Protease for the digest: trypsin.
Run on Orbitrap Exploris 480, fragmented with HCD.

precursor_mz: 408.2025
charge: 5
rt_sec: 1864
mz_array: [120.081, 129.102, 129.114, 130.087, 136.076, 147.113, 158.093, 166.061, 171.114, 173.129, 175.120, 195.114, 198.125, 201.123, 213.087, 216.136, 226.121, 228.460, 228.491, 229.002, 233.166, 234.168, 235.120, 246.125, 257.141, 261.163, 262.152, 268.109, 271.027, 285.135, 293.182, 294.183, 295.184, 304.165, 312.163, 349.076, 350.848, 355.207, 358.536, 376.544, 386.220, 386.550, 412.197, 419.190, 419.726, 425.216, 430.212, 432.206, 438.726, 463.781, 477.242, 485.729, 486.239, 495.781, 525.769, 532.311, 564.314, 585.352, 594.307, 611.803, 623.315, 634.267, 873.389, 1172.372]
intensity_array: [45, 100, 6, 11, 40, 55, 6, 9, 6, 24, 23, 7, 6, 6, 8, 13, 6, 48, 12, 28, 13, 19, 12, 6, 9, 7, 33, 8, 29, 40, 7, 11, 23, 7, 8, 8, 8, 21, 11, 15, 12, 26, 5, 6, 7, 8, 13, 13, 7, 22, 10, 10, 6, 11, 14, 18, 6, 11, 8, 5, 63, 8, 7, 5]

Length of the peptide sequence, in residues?
It contains 17 residues.

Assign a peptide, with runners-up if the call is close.
FHFSDKPQPDSKPTYSR, confident

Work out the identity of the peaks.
{"175.12": "y1", "262.15": "y2", "425.22": "y3", "623.32": "y5", "312.16": "y5++", "419.73": "y7++", "477.24": "y8++", "525.77": "y9++", "350.85": "y9+++", "285.14": "b2", "432.21": "b3", "634.27": "b5", "430.21": "b7++", "158.09": "y1-NH3", "485.73": "b8-NH3++", "257.14": "a2", "120.08": "Imm-F", "129.11": "Imm-R", "136.08": "Imm-Y"}

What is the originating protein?
Bromodomain adjacent to zinc finger domain protein 1A (BAZ1A, Q9NRL2), residues 941 to 957.

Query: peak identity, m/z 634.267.
You are looking at b5 at m/z 634.267, which corresponds to the first 5 residues (FHFSD), charge 1+.

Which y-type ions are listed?
y1, y2, y3, y5, y7, y8 and y9.